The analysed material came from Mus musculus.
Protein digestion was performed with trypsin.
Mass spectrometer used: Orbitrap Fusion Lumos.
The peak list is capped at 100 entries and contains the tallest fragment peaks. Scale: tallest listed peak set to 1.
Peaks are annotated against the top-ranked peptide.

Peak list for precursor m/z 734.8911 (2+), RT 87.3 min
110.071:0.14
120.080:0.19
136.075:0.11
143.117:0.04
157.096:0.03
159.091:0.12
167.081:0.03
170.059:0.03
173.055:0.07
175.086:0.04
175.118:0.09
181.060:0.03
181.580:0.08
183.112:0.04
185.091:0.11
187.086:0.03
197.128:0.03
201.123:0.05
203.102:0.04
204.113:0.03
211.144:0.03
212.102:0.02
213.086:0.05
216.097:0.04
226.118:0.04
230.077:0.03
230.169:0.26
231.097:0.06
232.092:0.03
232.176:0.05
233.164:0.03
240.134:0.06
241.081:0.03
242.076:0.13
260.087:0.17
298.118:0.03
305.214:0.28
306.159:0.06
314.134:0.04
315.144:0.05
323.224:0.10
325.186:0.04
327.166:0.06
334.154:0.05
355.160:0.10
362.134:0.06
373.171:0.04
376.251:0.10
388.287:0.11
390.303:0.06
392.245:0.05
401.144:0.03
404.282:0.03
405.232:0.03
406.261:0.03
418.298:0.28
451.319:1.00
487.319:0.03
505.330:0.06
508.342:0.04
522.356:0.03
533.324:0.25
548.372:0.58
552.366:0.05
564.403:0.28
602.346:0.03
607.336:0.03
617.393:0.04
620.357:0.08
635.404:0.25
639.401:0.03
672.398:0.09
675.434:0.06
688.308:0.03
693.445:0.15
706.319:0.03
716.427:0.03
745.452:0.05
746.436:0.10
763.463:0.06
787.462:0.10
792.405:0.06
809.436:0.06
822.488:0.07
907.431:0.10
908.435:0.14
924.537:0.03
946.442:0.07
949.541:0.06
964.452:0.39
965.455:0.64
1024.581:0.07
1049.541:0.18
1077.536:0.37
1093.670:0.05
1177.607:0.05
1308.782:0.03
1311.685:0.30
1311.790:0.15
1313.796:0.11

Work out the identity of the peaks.
451.319 is y_1 | 548.372 is y_2 | 635.404 is y_3 | 763.463 is y_4 | 949.541 is y_5 | 173.055 is b_2 | 260.087 is b_3 | 373.171 is b_4 | 706.319 is b_6 | 617.393 is y_3-H2O | 745.452 is y_4-H2O | 746.436 is y_4-NH3 | 242.076 is b_3-H2O | 355.160 is b_4-H2O | 688.308 is b_6-H2O | 232.092 is a_3 | 120.080 is imm(F) | 159.091 is imm(W) | 305.214 is whole tag

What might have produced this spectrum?
DGSLFWQSPK[TMTpro]
Probability correct: 0.99

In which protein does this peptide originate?
Ubiquitin-like modifier-activating enzyme 6 (Uba6, Q8C7R4), residues 730 to 739.